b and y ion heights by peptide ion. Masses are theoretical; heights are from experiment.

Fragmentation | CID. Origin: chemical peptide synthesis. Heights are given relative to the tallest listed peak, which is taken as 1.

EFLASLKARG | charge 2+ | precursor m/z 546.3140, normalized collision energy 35
-----
1) (702.426,1.00) (y7)
2) (631.389,0.98) (y6)
3) (408.259,0.85) (y8++)
4) (481.793,0.83) (y9++)
5) (815.510,0.55) (y8)
6) (431.272,0.50) (y4)
7) (277.118,0.30) (b2)
8) (303.178,0.27) (y3)
9) (390.202,0.22) (b3)
10) (461.239,0.20) (b4)
11) (508.798,0.20) (b9++)
12) (351.716,0.18) (y7++)
13) (316.198,0.12) (y6++)
14) (661.356,0.12) (b6)
15) (232.140,0.10) (y2)
16) (272.682,0.05) (y5++)
17) (430.747,0.05) (b8++)
18) (860.488,0.05) (b8)
19) (395.229,0.02) (b7++)
20) (789.451,0.02) (b7)
21) (962.578,0.02) (y9)
-----

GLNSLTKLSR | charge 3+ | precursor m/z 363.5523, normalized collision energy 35
-----
1) (459.772,1.00) (y8++)
2) (171.113,0.08) (b2)
3) (402.751,0.06) (y7++)
4) (357.711,0.03) (b7++)
5) (375.235,0.02) (y3)
6) (302.692,0.01) (y5++)
-----

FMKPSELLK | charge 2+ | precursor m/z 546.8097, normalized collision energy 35
-----
1) (686.408,1.00) (y6)
2) (407.755,0.44) (y7++)
3) (814.503,0.35) (y7)
4) (946.507,0.15) (b8)
5) (473.276,0.10) (y8++)
6) (720.339,0.08) (b6)
7) (373.281,0.07) (y3)
8) (833.423,0.07) (b7)
9) (260.197,0.06) (y2)
10) (279.116,0.06) (b2)
11) (504.264,0.05) (b4)
12) (502.324,0.04) (y4)
13) (251.665,0.03) (y4++)
14) (407.211,0.03) (b3)
15) (589.356,0.03) (y5)
16) (417.215,0.02) (b7++)
17) (945.544,0.02) (y8)
18) (295.181,0.01) (y5++)
19) (343.708,0.01) (y6++)
20) (360.673,0.01) (b6++)
-----

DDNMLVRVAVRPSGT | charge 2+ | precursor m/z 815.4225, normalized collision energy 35
-----
1) (700.396,1.00) (y13++)
2) (757.909,0.48) (y14++)
3) (635.340,0.10) (b11++)
4) (687.378,0.05) (y7)
5) (786.447,0.05) (y8)
6) (755.893,0.04) (b14++)
7) (1113.572,0.04) (b10)
8) (361.172,0.03) (y4)
9) (727.383,0.03) (b13++)
10) (345.104,0.02) (b3)
11) (517.273,0.02) (y5)
12) (577.854,0.02) (y11++)
13) (616.341,0.02) (y6)
14) (643.374,0.02) (y12++)
15) (844.398,0.02) (b7)
16) (1014.504,0.02) (b9)
17) (476.145,0.01) (b4)
18) (688.297,0.01) (b6)
19) (943.467,0.01) (b8)
-----

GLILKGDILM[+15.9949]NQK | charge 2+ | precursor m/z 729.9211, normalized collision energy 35
-----
1) (1062.561,1.00) (y9)
2) (701.410,0.70) (y12++)
3) (588.326,0.57) (y10++)
4) (644.868,0.43) (y11++)
5) (1175.645,0.33) (y10)
6) (284.197,0.26) (b3)
7) (531.784,0.17) (y9++)
8) (1312.729,0.10) (b12)
9) (397.281,0.08) (b4)
10) (1184.671,0.07) (b11)
11) (656.868,0.04) (b12++)
12) (275.171,0.03) (y2)
13) (649.334,0.02) (y5)
14) (697.424,0.02) (b7)
15) (934.466,0.02) (y8)
16) (1288.729,0.02) (y11)
17) (389.214,0.01) (y3)
-----

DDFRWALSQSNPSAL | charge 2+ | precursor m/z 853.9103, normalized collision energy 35
-----
1) (788.363,1.00) (b14++)
2) (1320.597,0.98) (b11)
3) (904.431,0.87) (b7)
4) (803.389,0.64) (y8)
5) (387.224,0.48) (y4)
6) (1119.522,0.39) (b9)
7) (791.347,0.25) (b6)
8) (991.463,0.24) (b8)
9) (916.473,0.20) (y9)
10) (738.883,0.19) (y13++)
11) (752.844,0.17) (b13++)
12) (1206.554,0.17) (b10)
13) (716.357,0.16) (y7)
14) (720.310,0.15) (b5)
15) (709.328,0.13) (b12++)
16) (588.299,0.12) (y6)
17) (501.267,0.10) (y5)
18) (796.397,0.10) (y14++)
19) (987.511,0.09) (y10)
20) (534.231,0.08) (b4)
21) (665.349,0.07) (y12++)
22) (1173.590,0.06) (y11)
23) (660.802,0.05) (b11++)
24) (378.130,0.04) (b3)
25) (1329.691,0.04) (y12)
26) (560.265,0.02) (b9++)
27) (1417.650,0.02) (b12)
28) (1504.682,0.01) (b13)
-----

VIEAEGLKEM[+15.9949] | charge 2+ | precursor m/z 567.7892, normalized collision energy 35
-----
1) (593.296,1.00) (y5)
2) (922.419,0.97) (y8)
3) (423.191,0.92) (y3)
4) (793.376,0.57) (y7)
5) (712.388,0.56) (b7)
6) (969.525,0.46) (b9)
7) (722.339,0.45) (y6)
8) (213.160,0.42) (b2)
9) (542.282,0.41) (b5)
10) (536.275,0.34) (y4)
11) (840.483,0.31) (b8)
12) (342.202,0.24) (b3)
13) (413.239,0.18) (b4)
14) (518.255,0.16) (y9++)
15) (295.096,0.15) (y2)
16) (599.304,0.15) (b6)
17) (461.713,0.12) (y8++)
18) (166.053,0.10) (y1)
19) (485.266,0.07) (b9++)
20) (397.192,0.02) (y7++)
21) (420.745,0.02) (b8++)
22) (1035.503,0.02) (y9)
-----

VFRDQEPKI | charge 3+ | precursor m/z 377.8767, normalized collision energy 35
-----
1) (516.777,1.00) (y8++)
2) (443.243,0.53) (y7++)
3) (357.250,0.39) (y3)
4) (365.193,0.09) (y6++)
5) (260.197,0.08) (y2)
6) (388.190,0.08) (b6++)
7) (500.764,0.07) (b8++)
8) (247.144,0.05) (b2)
9) (518.272,0.04) (b4)
10) (307.679,0.03) (y5++)
11) (323.669,0.03) (b5++)
12) (486.292,0.03) (y4)
13) (614.351,0.03) (y5)
14) (775.373,0.03) (b6)
15) (132.102,0.02) (y1)
16) (436.717,0.02) (b7++)
17) (646.331,0.02) (b5)
18) (243.650,0.01) (y4++)
-----

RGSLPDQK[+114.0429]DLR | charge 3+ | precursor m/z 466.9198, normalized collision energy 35
-----
1) (288.203,1.00) (y2)
2) (556.278,0.99) (b9++)
3) (414.246,0.66) (b4)
4) (626.326,0.44) (b6)
5) (403.230,0.28) (y3)
6) (493.257,0.18) (y7++)
7) (387.217,0.17) (y5++)
8) (645.368,0.17) (y4)
9) (498.765,0.16) (b8++)
10) (323.188,0.09) (y4++)
11) (377.696,0.09) (b7++)
12) (754.384,0.09) (b7)
13) (175.119,0.08) (y1)
14) (612.820,0.05) (b10++)
15) (313.666,0.04) (b6++)
16) (773.426,0.03) (y5)
17) (888.453,0.03) (y6)
18) (301.162,0.02) (b3)
19) (511.299,0.01) (b5)
20) (593.315,0.01) (y9++)
-----

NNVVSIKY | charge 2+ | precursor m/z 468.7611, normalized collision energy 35
-----
1) (755.441,1.00) (b7)
2) (378.224,0.57) (b7++)
3) (627.346,0.55) (b6)
4) (182.081,0.40) (y1)
5) (310.176,0.30) (y2)
6) (514.262,0.27) (b5)
7) (423.260,0.20) (y3)
8) (609.361,0.04) (y5)
-----

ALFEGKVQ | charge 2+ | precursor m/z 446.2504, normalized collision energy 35
-----
1) (354.190,1.00) (y6++)
2) (707.372,0.66) (y6)
3) (431.261,0.31) (y4)
4) (560.304,0.25) (y5)
5) (185.128,0.20) (b2)
6) (332.197,0.14) (b3)
7) (461.239,0.12) (b4)
8) (410.732,0.06) (y7++)
9) (745.424,0.05) (b7)
10) (147.076,0.02) (y1)
11) (246.145,0.02) (y2)
12) (374.240,0.02) (y3)
13) (646.356,0.02) (b6)
-----

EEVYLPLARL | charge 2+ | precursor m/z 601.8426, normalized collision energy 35
-----
1) (569.377,1.00) (y5)
2) (682.461,0.21) (y6)
3) (845.524,0.17) (y7)
4) (634.308,0.11) (b5)
5) (944.593,0.07) (y8)
6) (536.295,0.06) (b9++)
7) (472.324,0.05) (y4)
8) (259.092,0.04) (b2)
9) (288.203,0.04) (y2)
10) (358.161,0.04) (b3)
11) (521.224,0.04) (b4)
12) (359.240,0.03) (y3)
13) (341.734,0.01) (y6++)
14) (423.266,0.01) (y7++)
15) (915.482,0.01) (b8)
-----

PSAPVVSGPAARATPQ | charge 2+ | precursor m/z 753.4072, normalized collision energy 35
-----
1) (955.496,1.00) (y10)
2) (868.464,0.69) (y9)
3) (625.846,0.61) (y13++)
4) (1262.685,0.51) (b14)
5) (811.442,0.44) (y8)
6) (1250.685,0.41) (y13)
7) (1054.564,0.37) (y11)
8) (244.129,0.20) (y2)
9) (551.319,0.16) (b6)
10) (661.365,0.16) (y14++)
11) (638.351,0.12) (b7)
12) (452.250,0.10) (b5)
13) (695.372,0.10) (b8)
14) (572.315,0.09) (y5)
15) (680.373,0.09) (b15++)
16) (631.846,0.07) (b14++)
17) (643.352,0.07) (y6)
18) (256.129,0.05) (b3)
19) (1090.600,0.05) (b12)
20) (1153.632,0.05) (y12)
21) (934.499,0.04) (b11)
22) (1161.637,0.04) (b13)
23) (863.462,0.03) (b10)
24) (345.177,0.02) (y3)
25) (353.182,0.02) (b4)
26) (406.225,0.02) (y8++)
27) (527.786,0.02) (y11++)
28) (1321.722,0.02) (y14)
29) (581.322,0.01) (b13++)
30) (704.881,0.01) (y15++)
-----

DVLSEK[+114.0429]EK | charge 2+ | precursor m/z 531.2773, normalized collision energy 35
-----
1) (424.230,1.00) (y6++)
2) (734.368,0.96) (y5)
3) (847.452,0.75) (y6)
4) (215.103,0.40) (b2)
5) (473.764,0.27) (y7++)
6) (647.336,0.22) (y4)
7) (328.187,0.19) (b3)
8) (415.219,0.16) (b4)
9) (518.293,0.15) (y3)
10) (915.442,0.07) (b7)
11) (276.155,0.03) (y2)
12) (786.399,0.03) (b6)
13) (367.688,0.02) (y5++)
14) (544.261,0.01) (b5)
-----